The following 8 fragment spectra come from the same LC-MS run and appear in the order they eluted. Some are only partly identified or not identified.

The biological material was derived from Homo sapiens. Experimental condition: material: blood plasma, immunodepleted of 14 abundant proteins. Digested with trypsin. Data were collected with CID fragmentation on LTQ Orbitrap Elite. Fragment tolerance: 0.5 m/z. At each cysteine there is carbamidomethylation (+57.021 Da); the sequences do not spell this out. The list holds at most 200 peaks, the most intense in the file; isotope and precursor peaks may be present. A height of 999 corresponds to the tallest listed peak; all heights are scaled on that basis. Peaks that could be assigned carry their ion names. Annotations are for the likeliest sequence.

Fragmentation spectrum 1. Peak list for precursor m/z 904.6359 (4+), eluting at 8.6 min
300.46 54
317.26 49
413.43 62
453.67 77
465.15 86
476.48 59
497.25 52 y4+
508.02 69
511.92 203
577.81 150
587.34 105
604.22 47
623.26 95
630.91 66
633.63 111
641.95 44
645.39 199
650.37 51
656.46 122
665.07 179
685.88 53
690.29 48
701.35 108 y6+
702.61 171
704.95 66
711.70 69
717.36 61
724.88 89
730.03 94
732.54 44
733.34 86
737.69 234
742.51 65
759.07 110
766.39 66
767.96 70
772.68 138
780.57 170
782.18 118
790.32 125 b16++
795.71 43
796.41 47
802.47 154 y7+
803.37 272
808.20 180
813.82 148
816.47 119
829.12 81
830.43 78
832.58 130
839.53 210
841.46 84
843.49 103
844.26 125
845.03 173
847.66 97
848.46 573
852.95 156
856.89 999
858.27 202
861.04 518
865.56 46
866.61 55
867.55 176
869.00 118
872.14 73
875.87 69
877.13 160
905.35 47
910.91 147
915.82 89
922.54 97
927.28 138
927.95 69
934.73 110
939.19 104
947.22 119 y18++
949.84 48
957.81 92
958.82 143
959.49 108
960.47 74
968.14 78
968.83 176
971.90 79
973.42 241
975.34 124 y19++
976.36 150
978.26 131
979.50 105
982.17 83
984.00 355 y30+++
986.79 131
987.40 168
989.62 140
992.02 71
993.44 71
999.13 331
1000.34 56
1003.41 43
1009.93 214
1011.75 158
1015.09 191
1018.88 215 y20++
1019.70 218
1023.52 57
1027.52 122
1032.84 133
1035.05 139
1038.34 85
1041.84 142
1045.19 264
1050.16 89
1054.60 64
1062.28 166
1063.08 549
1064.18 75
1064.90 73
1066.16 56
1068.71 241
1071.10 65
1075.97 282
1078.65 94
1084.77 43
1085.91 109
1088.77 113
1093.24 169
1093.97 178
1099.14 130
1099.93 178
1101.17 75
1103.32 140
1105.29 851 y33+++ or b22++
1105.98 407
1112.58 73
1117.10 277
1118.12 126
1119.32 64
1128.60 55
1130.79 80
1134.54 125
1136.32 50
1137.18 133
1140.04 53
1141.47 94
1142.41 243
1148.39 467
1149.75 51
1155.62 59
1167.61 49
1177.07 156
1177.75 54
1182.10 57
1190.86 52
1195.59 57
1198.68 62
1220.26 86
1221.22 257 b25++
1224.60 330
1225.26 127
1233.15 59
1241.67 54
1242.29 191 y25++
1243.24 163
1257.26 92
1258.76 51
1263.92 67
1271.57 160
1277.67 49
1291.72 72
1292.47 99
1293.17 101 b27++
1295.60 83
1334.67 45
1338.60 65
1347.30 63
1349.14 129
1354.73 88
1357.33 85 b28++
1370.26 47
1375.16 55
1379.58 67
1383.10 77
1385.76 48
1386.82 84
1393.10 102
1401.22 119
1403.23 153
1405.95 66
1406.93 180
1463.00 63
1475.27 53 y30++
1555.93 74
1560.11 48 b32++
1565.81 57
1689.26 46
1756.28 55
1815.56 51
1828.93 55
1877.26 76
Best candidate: SSQSNYGQHGSGSSQSSGYGQ[Deamidated]HGSSSGQTTGFGQHR
Conf.: unlikely, 15%
Lower-ranked matches: SSQSNYGQHGSGSSQSSGYGQHGSSSGQTTGFGQ[Deamidated]HR - unlikely, 15%; SSQSNYGQHGSGSSQSSGYGQHGSSSGQ[Deamidated]TTGFGQHR - unlikely, 10%

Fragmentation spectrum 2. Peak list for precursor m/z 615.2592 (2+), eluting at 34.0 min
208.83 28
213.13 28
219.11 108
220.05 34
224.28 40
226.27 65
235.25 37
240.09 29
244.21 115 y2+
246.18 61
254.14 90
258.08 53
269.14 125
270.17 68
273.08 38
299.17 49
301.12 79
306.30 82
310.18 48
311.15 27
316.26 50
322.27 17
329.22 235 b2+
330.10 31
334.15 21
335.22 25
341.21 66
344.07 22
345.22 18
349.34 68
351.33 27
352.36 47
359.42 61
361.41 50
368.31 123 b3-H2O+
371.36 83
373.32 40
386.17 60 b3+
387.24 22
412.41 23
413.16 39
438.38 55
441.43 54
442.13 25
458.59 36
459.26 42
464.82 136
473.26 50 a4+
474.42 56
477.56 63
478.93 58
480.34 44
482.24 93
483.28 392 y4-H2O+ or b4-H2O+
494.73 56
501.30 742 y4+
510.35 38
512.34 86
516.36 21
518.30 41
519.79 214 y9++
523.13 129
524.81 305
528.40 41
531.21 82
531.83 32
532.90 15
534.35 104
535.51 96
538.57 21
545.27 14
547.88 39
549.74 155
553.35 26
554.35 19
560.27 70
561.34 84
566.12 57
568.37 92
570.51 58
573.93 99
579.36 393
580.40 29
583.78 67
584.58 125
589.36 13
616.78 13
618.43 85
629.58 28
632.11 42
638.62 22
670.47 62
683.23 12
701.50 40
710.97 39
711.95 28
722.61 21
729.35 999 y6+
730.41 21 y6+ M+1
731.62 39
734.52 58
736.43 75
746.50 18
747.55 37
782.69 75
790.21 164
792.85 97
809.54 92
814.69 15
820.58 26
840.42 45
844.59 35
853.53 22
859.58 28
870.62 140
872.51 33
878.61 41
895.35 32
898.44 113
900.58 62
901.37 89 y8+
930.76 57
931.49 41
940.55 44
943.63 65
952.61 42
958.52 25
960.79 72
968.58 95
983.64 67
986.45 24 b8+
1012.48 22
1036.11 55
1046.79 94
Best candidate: [Formyl]-YHGDPMPCPK
Conf.: probable, 90%
Lower-ranked matches: nothing close
Chemical formula: C53H76N14O16S2; Cleavages seen: 6 of 9

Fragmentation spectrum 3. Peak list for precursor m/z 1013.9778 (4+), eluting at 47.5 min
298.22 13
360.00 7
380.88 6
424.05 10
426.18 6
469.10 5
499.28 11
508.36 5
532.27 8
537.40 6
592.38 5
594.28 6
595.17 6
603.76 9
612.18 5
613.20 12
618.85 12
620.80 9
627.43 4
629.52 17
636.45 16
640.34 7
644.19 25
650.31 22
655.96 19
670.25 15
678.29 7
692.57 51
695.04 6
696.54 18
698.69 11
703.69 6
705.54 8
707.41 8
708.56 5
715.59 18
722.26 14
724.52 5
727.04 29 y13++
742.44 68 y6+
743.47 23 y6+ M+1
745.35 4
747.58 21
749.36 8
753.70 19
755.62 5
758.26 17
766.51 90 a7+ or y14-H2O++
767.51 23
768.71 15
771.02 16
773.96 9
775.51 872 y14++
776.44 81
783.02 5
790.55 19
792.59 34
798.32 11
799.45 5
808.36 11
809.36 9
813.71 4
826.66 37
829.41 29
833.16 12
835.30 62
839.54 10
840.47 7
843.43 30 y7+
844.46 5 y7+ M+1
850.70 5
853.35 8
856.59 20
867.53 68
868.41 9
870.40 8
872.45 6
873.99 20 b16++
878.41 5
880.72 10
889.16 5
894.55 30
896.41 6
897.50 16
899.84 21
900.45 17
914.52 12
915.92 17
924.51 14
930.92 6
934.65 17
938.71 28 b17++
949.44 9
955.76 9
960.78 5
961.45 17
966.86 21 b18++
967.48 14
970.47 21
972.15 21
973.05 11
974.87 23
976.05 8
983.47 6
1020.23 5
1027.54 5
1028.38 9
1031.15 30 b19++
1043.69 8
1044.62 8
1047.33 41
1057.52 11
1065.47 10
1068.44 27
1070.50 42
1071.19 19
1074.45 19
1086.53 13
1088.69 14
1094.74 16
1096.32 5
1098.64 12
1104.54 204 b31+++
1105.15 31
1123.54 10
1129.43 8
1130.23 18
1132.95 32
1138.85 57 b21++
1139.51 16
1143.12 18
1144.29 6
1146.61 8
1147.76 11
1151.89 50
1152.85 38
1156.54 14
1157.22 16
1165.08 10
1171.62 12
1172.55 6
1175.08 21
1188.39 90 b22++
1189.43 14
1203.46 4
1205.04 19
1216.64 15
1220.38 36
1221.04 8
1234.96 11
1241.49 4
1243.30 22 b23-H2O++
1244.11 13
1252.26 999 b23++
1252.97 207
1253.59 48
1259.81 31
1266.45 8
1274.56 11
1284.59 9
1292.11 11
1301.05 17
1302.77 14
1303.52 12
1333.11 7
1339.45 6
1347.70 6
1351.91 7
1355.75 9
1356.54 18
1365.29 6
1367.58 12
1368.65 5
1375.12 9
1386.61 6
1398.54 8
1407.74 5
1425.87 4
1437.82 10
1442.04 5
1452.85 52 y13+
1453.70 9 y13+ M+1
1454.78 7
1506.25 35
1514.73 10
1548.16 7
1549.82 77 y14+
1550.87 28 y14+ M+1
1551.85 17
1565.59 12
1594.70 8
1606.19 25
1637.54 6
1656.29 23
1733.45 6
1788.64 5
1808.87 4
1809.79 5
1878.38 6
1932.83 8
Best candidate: SLPM[Oxidation]DHPDSSQHGPPFEGQSQVQPPPSQEATPLQQEK at M+1
Conf.: likely, 80%
Lower-ranked matches: nothing close

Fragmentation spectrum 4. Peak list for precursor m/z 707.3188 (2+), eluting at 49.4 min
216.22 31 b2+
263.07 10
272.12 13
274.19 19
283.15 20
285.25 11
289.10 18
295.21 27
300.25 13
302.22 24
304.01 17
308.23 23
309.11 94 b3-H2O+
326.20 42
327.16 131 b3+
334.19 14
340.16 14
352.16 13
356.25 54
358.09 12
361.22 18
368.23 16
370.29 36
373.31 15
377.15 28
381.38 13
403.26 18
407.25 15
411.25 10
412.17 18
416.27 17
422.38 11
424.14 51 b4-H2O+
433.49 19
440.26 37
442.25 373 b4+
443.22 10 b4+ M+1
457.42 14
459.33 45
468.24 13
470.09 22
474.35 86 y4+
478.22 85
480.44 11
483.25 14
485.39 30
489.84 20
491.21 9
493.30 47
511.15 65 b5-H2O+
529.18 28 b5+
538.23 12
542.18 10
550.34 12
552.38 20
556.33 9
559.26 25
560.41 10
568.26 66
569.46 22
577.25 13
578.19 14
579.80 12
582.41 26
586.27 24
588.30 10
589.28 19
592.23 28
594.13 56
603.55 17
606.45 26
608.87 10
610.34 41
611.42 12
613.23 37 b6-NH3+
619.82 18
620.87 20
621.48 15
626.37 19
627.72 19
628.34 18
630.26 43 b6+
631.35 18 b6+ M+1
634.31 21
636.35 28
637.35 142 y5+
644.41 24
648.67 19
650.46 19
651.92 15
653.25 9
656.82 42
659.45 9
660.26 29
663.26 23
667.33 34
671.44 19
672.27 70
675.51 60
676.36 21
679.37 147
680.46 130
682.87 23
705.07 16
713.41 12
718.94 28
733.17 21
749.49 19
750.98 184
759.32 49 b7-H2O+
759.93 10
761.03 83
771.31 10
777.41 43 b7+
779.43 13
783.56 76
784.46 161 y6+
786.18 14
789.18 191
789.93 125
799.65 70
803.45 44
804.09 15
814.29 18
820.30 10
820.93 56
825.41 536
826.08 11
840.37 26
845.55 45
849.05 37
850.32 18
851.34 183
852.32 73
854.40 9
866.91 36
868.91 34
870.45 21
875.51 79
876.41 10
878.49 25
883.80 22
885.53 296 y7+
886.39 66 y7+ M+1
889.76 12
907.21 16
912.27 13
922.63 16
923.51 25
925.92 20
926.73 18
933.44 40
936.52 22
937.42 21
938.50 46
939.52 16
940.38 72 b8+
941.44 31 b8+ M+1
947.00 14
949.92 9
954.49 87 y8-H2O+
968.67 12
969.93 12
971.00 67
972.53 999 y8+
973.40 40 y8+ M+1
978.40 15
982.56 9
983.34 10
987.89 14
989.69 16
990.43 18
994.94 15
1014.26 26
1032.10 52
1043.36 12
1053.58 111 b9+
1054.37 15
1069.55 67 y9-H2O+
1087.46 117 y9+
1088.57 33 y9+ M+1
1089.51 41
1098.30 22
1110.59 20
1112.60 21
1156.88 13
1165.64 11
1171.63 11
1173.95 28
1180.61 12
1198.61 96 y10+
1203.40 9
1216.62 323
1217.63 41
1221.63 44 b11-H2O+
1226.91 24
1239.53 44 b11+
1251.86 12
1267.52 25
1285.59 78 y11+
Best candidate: QSE[Dehydrated]DSTFYLGER
Conf.: unlikely, 35%
Lower-ranked matches: QS[Dehydrated]EDSTFYLGER - unlikely, 30%; QSED[Dehydrated]STFYLGER - unlikely, 20%

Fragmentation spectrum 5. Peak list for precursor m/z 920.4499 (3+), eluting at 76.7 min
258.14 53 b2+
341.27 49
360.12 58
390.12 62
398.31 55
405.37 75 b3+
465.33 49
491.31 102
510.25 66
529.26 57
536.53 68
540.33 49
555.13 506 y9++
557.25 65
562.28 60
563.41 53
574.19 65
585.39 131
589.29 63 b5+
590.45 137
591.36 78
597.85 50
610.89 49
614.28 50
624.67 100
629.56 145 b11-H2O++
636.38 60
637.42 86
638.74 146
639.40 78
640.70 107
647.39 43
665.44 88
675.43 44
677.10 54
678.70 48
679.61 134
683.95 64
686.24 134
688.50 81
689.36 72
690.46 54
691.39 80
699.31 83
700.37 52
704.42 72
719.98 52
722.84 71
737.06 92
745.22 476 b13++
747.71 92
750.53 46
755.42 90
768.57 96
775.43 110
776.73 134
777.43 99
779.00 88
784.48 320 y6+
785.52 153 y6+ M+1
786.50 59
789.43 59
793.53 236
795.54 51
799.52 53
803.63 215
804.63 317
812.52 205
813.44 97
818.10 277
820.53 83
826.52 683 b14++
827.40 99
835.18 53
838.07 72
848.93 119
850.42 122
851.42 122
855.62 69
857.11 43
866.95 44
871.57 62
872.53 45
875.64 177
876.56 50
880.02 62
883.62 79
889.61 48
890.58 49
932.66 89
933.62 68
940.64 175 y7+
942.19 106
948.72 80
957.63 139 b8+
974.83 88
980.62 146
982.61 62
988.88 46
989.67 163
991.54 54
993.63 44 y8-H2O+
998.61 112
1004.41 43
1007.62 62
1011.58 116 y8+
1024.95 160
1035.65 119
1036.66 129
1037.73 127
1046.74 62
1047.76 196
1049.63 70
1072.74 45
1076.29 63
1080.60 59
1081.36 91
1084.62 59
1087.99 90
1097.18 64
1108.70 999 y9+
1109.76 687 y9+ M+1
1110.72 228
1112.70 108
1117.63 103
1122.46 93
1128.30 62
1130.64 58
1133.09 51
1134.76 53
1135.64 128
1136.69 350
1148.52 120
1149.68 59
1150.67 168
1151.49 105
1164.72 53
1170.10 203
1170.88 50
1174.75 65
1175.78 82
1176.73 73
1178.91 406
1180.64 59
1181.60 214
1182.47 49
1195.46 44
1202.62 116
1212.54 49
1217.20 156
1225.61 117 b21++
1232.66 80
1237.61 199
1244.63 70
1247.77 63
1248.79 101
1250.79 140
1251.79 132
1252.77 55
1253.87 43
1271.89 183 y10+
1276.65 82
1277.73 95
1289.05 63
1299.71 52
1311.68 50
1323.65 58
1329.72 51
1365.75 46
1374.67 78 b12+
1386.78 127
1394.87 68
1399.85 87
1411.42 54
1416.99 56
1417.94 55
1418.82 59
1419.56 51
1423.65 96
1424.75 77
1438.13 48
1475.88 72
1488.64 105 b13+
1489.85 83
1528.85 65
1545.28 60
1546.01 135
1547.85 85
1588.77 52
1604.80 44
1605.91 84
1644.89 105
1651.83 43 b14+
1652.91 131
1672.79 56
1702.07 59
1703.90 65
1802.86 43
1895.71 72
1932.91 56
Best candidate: CPFPSRPDNGFVNYPAK[Formyl]PTLYYK
Conf.: likely, 70%
Lower-ranked matches: CPFPSRPDNGFVNYPAKPT[Formyl]LYYK - unlikely, 15%

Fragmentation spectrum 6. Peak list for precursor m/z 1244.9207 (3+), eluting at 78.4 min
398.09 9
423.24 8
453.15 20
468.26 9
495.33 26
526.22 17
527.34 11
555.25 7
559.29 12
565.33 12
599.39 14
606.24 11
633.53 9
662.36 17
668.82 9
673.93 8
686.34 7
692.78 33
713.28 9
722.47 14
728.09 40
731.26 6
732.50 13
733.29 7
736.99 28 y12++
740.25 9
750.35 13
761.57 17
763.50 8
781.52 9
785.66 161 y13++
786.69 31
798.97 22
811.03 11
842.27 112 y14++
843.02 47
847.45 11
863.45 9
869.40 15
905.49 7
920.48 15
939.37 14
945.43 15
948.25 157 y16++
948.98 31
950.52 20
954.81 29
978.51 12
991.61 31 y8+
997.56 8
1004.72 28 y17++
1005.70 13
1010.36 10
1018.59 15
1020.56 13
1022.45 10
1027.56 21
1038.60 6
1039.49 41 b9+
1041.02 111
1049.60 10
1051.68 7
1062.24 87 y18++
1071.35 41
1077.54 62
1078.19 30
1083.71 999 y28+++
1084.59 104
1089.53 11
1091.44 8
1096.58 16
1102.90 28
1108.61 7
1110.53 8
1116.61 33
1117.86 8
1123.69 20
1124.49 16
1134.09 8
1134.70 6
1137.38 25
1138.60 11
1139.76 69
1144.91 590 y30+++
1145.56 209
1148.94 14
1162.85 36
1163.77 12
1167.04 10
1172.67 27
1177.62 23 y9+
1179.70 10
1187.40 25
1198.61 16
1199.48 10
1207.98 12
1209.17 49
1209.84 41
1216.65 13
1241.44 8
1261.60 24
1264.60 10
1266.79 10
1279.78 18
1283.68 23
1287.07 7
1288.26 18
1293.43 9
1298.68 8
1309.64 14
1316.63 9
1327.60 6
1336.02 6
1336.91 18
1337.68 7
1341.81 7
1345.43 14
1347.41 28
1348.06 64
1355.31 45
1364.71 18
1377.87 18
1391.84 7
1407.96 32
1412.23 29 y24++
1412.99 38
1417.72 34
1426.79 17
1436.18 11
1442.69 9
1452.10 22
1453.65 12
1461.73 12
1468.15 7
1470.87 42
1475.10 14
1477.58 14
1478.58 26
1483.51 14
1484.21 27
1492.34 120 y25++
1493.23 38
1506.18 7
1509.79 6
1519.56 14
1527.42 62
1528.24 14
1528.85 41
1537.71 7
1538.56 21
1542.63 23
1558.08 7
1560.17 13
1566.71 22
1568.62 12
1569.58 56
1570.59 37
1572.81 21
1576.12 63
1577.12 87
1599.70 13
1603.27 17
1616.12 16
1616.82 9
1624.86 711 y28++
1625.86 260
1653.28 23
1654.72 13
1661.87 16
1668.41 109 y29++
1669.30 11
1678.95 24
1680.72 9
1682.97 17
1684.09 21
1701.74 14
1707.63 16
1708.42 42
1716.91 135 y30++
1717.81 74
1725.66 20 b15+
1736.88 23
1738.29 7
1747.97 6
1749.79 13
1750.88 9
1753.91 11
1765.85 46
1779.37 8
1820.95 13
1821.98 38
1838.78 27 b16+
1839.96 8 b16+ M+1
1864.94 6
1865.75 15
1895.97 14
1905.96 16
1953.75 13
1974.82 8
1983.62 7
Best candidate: WNPSPPACEPNSCIN[Deamidated]LPDIPHASWETYPRPTK
Conf.: probable, 85%
Lower-ranked matches: nothing close
Chemical formula: C166H242N44O51S2; Cleavages seen: 14 of 31

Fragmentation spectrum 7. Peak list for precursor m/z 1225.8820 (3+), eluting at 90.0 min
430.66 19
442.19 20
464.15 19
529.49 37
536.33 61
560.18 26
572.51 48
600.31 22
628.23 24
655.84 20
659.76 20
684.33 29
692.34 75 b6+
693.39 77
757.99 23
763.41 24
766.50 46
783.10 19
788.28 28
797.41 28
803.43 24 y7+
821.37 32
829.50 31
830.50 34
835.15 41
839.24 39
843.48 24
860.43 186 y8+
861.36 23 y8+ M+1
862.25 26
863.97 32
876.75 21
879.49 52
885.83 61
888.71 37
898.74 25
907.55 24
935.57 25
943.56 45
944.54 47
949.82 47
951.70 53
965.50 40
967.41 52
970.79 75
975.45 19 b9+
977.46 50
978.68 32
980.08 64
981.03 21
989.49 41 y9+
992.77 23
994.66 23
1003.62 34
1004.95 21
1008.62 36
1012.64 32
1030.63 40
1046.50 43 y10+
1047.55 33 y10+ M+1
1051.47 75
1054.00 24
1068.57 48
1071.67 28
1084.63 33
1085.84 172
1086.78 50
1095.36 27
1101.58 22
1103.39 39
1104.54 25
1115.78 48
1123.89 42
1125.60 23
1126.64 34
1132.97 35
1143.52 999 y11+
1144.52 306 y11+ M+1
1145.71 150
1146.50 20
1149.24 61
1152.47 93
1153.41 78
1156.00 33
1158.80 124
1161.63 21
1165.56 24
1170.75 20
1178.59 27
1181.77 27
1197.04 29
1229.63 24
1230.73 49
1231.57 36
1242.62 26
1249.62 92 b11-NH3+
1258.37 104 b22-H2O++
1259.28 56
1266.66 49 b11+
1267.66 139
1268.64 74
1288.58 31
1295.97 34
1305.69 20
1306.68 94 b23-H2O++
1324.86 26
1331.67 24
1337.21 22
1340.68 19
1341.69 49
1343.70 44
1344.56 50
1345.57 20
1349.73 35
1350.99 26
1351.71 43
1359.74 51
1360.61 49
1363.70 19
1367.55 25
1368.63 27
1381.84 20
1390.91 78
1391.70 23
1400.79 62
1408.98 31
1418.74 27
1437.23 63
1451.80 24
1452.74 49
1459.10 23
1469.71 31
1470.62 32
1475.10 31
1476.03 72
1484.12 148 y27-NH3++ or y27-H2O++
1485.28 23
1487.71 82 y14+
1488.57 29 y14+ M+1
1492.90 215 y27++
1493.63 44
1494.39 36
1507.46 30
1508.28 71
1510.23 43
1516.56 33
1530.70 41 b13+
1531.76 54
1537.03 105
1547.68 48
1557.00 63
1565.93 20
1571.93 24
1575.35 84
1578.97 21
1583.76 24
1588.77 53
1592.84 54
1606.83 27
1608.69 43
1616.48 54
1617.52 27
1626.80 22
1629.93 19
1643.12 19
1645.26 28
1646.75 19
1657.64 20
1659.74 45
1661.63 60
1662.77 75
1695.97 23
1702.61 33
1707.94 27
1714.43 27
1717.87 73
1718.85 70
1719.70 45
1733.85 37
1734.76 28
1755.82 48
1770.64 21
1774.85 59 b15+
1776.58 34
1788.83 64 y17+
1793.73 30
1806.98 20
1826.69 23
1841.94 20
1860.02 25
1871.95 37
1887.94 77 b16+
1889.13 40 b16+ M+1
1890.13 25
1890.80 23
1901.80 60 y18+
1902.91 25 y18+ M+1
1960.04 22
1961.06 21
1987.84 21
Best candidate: ADDKVYPGEQYTYMLLATEEQSPGEGD[Dehydrated]GNCVTR
Conf.: possible, 45%
Lower-ranked matches: ADDKVYPGEQYTYMLLATEEQSPGEGDGNCVT[Dehydrated]R - possible, 40%

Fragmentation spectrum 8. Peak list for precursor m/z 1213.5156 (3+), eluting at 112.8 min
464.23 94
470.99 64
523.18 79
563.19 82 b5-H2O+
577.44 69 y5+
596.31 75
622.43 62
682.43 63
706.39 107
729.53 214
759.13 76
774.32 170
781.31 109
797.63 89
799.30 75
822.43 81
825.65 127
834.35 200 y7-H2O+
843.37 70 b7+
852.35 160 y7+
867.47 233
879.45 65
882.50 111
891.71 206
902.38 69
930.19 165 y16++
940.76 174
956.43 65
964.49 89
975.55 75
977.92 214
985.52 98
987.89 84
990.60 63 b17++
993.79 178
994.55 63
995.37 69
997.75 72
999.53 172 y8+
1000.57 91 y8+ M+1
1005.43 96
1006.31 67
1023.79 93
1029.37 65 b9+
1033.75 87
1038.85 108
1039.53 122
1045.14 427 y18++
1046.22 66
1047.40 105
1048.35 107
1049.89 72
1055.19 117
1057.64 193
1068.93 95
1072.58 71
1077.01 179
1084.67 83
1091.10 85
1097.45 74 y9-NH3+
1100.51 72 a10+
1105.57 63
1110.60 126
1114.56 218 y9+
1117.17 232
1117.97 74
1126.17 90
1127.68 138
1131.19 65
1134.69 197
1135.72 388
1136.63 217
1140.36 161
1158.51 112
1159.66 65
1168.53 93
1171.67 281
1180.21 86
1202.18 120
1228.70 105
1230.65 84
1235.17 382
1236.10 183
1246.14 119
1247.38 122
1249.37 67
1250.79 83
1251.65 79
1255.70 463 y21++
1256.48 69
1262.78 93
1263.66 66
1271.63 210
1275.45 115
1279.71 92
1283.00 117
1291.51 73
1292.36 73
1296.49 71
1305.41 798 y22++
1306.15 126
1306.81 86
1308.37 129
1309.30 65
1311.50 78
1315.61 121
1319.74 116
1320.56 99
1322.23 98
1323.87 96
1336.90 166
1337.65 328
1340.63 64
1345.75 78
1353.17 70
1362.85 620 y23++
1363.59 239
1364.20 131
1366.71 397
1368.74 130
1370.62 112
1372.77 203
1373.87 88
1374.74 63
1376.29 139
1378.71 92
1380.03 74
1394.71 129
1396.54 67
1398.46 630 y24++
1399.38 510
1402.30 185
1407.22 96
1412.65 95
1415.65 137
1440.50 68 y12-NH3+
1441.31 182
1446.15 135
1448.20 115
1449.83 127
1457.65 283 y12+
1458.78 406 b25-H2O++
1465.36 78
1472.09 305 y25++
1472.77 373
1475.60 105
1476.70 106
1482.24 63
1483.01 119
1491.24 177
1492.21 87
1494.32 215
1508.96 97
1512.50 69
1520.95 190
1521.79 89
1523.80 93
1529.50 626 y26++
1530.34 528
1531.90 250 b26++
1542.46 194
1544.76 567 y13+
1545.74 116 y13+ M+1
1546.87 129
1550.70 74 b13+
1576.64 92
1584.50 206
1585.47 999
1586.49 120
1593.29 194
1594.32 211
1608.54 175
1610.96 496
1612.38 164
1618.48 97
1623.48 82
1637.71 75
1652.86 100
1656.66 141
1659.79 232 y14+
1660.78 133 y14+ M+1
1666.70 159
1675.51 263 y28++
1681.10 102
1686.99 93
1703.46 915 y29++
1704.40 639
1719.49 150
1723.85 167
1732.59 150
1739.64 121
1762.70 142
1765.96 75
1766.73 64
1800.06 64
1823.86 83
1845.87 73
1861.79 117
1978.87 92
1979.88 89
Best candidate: TMGYQDFADVVCYTQ[Deamidated]KADSPMDDFFQCVNGK
Conf.: possible, 60%
Lower-ranked matches: TMGYQDFADVVCYTQKADSPMDDFFQCVN[Deamidated]GK - unlikely, 15%; TMGYQDFADVVCYTQKADSPMDDFFQCVNGK at M+1 - unlikely, 10%